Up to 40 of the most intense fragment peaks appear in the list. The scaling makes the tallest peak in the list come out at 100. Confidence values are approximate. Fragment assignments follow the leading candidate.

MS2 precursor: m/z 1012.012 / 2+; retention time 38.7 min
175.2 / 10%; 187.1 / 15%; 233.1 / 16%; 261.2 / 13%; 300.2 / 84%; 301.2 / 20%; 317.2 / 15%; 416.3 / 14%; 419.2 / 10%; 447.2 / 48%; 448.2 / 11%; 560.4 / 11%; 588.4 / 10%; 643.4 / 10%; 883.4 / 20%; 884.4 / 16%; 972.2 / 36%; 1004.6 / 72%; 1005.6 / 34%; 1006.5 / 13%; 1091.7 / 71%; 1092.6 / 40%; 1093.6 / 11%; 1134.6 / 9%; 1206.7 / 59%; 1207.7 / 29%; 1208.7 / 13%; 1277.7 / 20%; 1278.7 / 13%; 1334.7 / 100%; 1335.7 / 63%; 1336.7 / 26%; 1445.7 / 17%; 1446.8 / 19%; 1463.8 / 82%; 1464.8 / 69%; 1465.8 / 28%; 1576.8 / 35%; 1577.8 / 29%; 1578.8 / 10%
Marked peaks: y1 (175.2) | b2 (187.1) | b3 (300.2) | y3 (317.2) | y4 (416.3) | a4 (419.2) | b4 (447.2) | b4 isotope (448.2) | b5 (560.4) | y6 (643.4) | y9 (1004.6) | y9 isotope (1005.6) | y10 (1091.7) | y10 isotope (1092.6) | y11 (1206.7) | y11 isotope (1207.7) | y12 (1277.7) | y12 isotope (1278.7) | y13 (1334.7) | y13 isotope (1335.7) | y14-H2O (1445.7) | y14-NH3 (1446.8) | y14 (1463.8) | y14 isotope (1464.8) | y15 (1576.8) | y15 isotope (1577.8)
Peptide matches:
- DALFIEGADSPYTNIVAAR	0.99
Modified residues: none; Molecular formula: C90H139N23O30; Share of listed intensity explained: 80%; Bond coverage: 13 of 18; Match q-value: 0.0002; Observed mass: 2022.009 Da

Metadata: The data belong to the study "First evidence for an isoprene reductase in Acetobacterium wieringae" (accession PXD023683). Experimental condition: organism: enrichment culture (Acetobacterium wieringae and Comamonas sp.); material: cells; medium: H2/bicarbonate minimal medium; treatment: no isoprene; time: 10 days. The protease used was trypsin. Spectra from Orbitrap Fusion Lumos, fragmentation method HCD. Expect fragment mass errors of up to 0.5 m/z.